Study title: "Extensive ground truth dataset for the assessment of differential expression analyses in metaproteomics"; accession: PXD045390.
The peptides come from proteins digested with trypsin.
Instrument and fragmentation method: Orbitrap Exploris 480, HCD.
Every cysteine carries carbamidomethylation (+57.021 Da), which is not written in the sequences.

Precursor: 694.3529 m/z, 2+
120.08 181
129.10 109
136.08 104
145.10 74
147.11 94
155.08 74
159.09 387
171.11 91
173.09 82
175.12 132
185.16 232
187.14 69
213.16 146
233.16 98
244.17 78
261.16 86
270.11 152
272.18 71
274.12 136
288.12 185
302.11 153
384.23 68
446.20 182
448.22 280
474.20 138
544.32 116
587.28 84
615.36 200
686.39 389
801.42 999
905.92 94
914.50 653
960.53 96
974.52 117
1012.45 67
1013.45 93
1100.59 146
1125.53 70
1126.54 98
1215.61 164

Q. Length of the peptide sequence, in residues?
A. Length: 13 residues.

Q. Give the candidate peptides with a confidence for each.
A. ATDWLDAANAAIR - firm

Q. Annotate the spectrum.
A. a2 145.10; b2-H2O 155.08; immonium W 159.09; b2 173.09; y1 175.12; b3-H2O 270.11; int DW-CO 274.12; b3 288.12; int DW 302.11; a4 446.20; b4 474.20; y5 544.32; b5 587.28; y6 615.36; y7 686.39; y8 801.42; y9 914.50; y10 1100.59; y11 1215.61